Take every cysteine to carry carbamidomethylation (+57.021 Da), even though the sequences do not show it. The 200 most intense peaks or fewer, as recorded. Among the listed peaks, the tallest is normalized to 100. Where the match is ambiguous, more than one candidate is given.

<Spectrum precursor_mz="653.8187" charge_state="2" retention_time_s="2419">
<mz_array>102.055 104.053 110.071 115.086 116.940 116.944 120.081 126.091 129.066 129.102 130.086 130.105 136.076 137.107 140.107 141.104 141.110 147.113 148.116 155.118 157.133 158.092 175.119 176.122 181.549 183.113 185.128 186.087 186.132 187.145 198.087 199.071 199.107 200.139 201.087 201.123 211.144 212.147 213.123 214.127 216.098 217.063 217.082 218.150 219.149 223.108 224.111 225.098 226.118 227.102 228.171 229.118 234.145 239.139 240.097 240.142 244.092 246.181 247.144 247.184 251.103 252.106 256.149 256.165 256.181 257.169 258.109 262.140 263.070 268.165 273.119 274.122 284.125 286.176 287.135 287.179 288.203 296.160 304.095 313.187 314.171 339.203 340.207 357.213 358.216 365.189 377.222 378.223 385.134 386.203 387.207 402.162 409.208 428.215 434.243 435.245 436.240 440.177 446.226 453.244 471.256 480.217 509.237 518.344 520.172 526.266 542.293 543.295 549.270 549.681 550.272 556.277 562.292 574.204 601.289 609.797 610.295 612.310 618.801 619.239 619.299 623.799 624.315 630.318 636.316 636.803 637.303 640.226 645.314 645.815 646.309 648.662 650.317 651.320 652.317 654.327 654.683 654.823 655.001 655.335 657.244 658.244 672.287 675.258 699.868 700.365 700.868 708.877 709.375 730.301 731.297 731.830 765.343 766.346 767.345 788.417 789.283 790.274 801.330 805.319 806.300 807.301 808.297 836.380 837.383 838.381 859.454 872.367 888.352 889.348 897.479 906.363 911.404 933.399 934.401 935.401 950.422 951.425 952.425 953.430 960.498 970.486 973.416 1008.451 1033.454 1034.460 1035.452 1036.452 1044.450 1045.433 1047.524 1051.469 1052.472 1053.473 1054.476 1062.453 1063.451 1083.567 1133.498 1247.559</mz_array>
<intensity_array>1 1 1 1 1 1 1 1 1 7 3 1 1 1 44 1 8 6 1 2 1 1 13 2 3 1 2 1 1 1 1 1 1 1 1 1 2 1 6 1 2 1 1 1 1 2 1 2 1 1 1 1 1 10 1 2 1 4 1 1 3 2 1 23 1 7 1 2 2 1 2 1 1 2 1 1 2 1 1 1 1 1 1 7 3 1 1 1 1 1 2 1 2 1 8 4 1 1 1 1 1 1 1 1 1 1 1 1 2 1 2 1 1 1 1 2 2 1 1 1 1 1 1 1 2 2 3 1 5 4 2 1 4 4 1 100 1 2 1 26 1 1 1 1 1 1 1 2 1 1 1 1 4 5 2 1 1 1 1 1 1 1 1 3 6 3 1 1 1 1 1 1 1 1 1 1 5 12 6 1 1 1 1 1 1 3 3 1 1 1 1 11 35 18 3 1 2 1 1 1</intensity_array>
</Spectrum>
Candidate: AK[+56.0262]TNADTDGMVK
Chance of being right: 90%
Modified residues: propionylation on K2
Chemical formula: C53H91N15O21S
Monoisotopic mass: 1305.6235 Da
Mass error: -0.5 ppm
Matched intensity: 22%
Observed mass: 1305.623 Da
Matched peaks:
ion	m/z
immonium M	104.053
y1-H2O+	129.102
y1-NH3+	130.086
y1-H2O+ isotope	130.105
y1+	147.113
y1+ isotope	148.116
a2+	228.171
b2-NH3+	239.139
b2-NH3+ isotope	240.142
y2+	246.181
y2+ isotope	247.184
b2+	256.165
b2+ isotope	257.169
int TNA	287.135
int DGM	304.095
b3-H2O+	339.203
b3-H2O+ isotope	340.207
b3+	357.213
b3+ isotope	358.216
y3+	377.222
int TNAD	402.162
y4+	434.243
y4+ isotope	435.245
b4-H2O+	453.244
b4+	471.256
b5+	542.293
y5+	549.270
y6+	650.317
y7+	765.343
y8+	836.380
y9-NH3+	933.399
y9+	950.422
y10-H2O+	1033.454
y10+	1051.469

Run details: The study's record names Escherichia coli and Homo sapiens. Enzyme used for proteolysis: trypsin. The measurements used Orbitrap Eclipse as the mass spectrometer and HCD for fragmentation.